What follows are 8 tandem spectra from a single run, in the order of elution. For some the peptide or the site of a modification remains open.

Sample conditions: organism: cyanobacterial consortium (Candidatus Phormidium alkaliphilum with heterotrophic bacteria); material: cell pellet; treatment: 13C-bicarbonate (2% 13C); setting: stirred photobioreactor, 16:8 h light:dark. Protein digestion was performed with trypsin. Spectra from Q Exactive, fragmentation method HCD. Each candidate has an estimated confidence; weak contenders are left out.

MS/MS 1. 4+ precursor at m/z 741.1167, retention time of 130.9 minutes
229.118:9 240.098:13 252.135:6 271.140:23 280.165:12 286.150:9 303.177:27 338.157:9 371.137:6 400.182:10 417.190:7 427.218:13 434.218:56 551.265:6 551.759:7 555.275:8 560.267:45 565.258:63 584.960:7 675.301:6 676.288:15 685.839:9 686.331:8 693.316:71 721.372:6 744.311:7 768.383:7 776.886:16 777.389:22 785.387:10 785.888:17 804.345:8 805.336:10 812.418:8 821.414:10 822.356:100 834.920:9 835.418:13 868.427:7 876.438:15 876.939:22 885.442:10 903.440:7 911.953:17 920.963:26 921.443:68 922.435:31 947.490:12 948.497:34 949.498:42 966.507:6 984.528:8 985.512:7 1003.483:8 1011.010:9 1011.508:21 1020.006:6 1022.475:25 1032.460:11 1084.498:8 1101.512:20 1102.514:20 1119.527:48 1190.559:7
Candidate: AQAETNEIKGHYLNVTAPTVEEMMKR with an M+1 precursor (prob. 60%)
Ions assigned:
922.435,y7
920.963,b17++
271.140,b3
876.939,b16-NH3++
1011.508,b19-NH3++
911.953,b17-H2O++
785.888,b14++ iso1
876.438,b16-H2O++
835.418,b15++ iso1
427.218,PTVE internal
885.442,b16++
785.387,b14++
400.182,b4
834.920,b15++
1011.010,b19-H2O++
744.311,b7
1020.006,b19++

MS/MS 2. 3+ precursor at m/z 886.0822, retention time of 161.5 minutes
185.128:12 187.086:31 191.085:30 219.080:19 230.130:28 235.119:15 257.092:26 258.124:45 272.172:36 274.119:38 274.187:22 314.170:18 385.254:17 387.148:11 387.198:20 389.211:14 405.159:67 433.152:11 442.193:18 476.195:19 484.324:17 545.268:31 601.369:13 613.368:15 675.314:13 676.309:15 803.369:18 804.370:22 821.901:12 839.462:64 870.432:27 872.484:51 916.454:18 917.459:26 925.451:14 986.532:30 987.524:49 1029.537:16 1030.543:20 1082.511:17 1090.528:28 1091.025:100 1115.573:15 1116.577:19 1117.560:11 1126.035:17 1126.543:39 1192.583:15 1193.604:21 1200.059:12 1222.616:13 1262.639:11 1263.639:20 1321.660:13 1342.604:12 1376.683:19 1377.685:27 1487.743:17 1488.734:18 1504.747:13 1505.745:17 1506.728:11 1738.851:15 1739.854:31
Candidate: AWM(ox)APTDQPHQN(deam)FEFPEEVLPR (prob. 40%) / AWM(ox)APTDQPHQ(deam)NFEFPEEVLPR (prob. 35%) / AWM(ox)APTDQPHQNFEFPEEVLPR with an M+1 precursor (prob. 5%)
Ions assigned, assuming the first:
1091.025,y18++
405.159,b3
839.462,y7
258.124,b2
1126.543,y19++
272.172,y2
1739.854,y14
986.532,y8
191.085,M(ox)A-CO internal
230.130,a2
870.432,y14++
1377.685,y11
1116.577,y9 iso1
476.195,b4
219.080,M(ox)A internal
442.193,PTDQ internal
1488.734,y12-H2O iso1
1082.511,y18-NH3++
1487.743,y12-H2O
385.254,y3
484.324,y4
1505.745,y12
1115.573,y9
613.368,y5
676.309,PTDQPH internal
235.119,PH internal
925.451,y15-H2O++
821.901,y13++
1200.059,y20++
1262.639,y10
387.148,b3-H2O

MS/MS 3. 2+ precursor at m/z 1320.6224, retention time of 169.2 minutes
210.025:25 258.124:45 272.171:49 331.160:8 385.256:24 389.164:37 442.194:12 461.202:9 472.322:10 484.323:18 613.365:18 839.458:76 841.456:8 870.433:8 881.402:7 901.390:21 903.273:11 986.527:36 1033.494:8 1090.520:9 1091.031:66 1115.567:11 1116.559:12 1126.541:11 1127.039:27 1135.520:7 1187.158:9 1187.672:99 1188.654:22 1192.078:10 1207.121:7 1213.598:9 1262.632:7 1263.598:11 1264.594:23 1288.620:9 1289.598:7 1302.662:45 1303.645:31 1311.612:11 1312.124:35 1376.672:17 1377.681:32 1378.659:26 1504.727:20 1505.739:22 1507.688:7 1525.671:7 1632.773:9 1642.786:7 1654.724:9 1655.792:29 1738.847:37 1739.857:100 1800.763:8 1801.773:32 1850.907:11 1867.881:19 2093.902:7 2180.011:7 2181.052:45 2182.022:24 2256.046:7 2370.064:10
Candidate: AWMAPTDQPHQN(deam)FEFPEEVLPR (prob. 45%) / AWMAPTDQPHQ(deam)NFEFPEEVLPR (prob. 40%)
Ions assigned, assuming the first:
1739.857,y14
839.458,y7
1091.031,y18++
272.171,y2
2181.052,y18
258.124,b2
389.164,b3
986.527,y8
1312.124,precursor-NH3++
1377.681,y11
1801.773,b15
1127.039,y19++ iso1
385.256,y3
1505.739,y12
901.390,b8
1867.881,y15
484.323,y4
613.365,y5
442.194,b4-H2O
1126.541,y19++
1115.567,y9
1311.612,precursor-H2O++
1850.907,y15-NH3
1192.078,y20++
1654.724,b14
870.433,y14++
1033.494,y17-H2O++
1642.786,y13
1262.632,y10
1135.520,b10
1525.671,b13

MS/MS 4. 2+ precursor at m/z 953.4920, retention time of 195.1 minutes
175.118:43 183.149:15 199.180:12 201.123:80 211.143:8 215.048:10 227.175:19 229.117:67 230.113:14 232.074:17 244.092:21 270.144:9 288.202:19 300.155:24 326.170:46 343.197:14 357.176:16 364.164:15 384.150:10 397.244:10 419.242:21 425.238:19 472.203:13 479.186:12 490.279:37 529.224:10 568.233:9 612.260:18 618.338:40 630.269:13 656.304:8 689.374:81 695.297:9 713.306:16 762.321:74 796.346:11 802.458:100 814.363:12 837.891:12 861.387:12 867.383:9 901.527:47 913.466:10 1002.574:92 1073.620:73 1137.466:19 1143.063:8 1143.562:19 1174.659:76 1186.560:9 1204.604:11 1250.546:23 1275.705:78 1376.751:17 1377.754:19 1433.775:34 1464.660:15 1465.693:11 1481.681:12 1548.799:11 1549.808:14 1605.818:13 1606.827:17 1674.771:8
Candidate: DLAGDGTTTATVLAQAMIR with an M+1 precursor (prob. 99%)
Modified residues: none
Ions assigned:
802.458,y7
1002.574,y9
689.374,y6
201.123,a2
1275.705,y12
1174.659,y11
1073.620,y10
229.117,b2
901.527,y8
175.118,y1
618.338,y5
490.279,y4
1433.775,y14
300.155,b3
244.092,AGD internal
419.242,y3
288.202,y2
1377.754,y13 iso1
612.260,b7-H2O
1606.827,y16 iso1
1376.751,y13
713.306,b8-H2O
357.176,b4
1549.808,y15 iso1
630.269,b7
1605.818,y16
472.203,b5
814.363,b9-H2O
1548.799,y15
529.224,b6

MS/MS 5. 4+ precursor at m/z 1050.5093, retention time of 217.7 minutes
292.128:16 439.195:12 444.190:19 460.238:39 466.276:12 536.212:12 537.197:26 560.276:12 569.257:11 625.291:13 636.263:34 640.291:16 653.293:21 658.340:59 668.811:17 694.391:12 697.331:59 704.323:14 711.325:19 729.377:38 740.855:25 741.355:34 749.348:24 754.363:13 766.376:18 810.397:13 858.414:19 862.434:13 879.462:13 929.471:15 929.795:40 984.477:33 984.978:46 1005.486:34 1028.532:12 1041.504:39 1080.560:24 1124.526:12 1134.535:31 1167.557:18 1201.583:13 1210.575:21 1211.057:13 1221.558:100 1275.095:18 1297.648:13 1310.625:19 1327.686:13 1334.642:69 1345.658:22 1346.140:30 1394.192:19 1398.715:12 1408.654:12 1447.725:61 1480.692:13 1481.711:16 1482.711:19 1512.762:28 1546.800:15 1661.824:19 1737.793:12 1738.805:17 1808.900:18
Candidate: no confident match

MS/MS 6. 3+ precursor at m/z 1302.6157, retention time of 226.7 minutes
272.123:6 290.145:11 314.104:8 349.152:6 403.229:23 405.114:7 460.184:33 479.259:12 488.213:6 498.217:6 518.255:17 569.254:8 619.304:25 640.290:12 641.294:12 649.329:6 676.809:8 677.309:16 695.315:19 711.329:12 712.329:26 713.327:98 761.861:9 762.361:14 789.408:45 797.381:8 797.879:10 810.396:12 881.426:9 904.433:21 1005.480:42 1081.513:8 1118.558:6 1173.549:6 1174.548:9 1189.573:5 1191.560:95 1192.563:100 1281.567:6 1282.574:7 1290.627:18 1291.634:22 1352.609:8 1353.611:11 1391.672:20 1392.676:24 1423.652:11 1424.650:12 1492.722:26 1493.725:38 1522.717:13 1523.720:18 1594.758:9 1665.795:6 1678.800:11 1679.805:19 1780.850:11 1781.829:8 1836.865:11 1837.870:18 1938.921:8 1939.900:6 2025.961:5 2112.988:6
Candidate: M(ox)SPQPGVPAEEAAAAVAAESSTGTWTTVWTDGLTDLDR with an M+1 precursor (prob. 99%)
Modified residues: oxidation on M1
Ions assigned:
1192.563,y10 iso1
713.327,b7
1191.560,y10
789.408,y7
1005.480,y9
1493.725,y13 iso1
460.184,b4
1492.722,y13
619.304,y5
1392.676,y12 iso1
403.229,y3
1291.634,y11 iso1
904.433,y8
1391.672,y12
695.315,b7-H2O
1679.805,y14 iso1
1837.870,y16 iso1
1290.627,y11
1523.720,b16 iso1
518.255,y4
1522.717,b16
1424.650,b15 iso1
479.259,PQPGV internal
1678.800,y14
1423.652,b15
290.145,y2
1353.611,b14 iso1
1836.865,y16
1174.548,y10-H2O iso1
1352.609,b14
569.254,PAEEAA internal
1282.574,b13 iso1
1281.567,b13
649.329,b7-CH4SO
1665.795,y33-H2O++
498.217,PAEEA internal
1173.549,y10-H2O
272.123,EAA internal

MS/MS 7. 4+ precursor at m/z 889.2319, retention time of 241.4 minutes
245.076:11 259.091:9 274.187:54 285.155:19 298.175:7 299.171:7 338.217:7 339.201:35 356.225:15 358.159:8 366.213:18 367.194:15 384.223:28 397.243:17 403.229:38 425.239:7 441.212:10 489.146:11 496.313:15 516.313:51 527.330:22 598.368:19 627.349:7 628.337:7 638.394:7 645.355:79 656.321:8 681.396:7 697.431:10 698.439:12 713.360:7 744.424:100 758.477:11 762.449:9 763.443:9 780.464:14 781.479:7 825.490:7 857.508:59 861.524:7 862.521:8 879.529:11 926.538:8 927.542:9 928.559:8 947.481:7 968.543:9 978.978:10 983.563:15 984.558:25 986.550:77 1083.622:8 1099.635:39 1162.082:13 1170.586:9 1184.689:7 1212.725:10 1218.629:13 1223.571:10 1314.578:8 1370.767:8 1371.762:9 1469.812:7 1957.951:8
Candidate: QVGVPSLVVFLNKQDQVDDEELLELVELEVR with an M+2 precursor (prob. 98%)
Modified residues: none
Ions assigned:
744.424,y6
645.355,y5
986.550,y8
857.508,y7
274.187,y2
516.313,y4
1099.635,y9
403.229,y3
384.223,b4
285.155,b3
366.213,b4-H2O
397.243,VPSL internal
367.194,b4-NH3
496.313,PSLVV internal
780.464,b8
1162.082,b21-NH3++
489.146,DDEE internal
879.529,b9
245.076,DE internal
1212.725,y10
1170.586,b21++
968.543,y8-H2O
259.091,EE internal
762.449,b8-H2O
862.521,b9-H2O iso1
681.396,b7
861.524,b9-H2O
627.349,y5-H2O
298.175,PSL internal

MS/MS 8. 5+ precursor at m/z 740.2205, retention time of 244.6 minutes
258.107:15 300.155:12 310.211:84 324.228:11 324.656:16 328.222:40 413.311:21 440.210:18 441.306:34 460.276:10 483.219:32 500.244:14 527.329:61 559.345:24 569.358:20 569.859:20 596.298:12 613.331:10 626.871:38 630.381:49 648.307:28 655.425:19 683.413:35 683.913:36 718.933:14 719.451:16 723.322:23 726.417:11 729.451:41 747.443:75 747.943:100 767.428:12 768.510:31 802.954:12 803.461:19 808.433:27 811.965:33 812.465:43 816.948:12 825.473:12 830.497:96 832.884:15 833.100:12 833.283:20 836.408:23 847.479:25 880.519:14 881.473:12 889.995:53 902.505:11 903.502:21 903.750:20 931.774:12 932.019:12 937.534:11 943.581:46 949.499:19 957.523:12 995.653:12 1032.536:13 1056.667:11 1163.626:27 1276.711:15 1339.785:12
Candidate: QASNVILVIDEVHTLIGAGAAEGAIDAANILKPALAR with an M+2 precursor (prob. 99%)
Modified residues: none
Ions assigned:
747.943,y15++ iso1
747.443,y15++
527.329,y5
812.465,y16++ iso1
328.222,y6++
626.871,y12++
683.913,y13++ iso1
683.413,y13++
441.306,y8++
811.965,y16++
483.219,b5-NH3
768.510,y7
808.433,b15-NH3++
847.479,y17++
569.859,y11++ iso1
569.358,y11++
803.461,y16-NH3++
655.425,y6
258.107,AEG internal
500.244,b5
718.933,y14++
816.948,b15++
300.155,AID internal
596.298,b6-NH3
825.473,b8
957.523,y29+++
802.954,y16-H2O++
937.534,b18++
902.505,y19-H2O++
726.417,b7
613.331,b6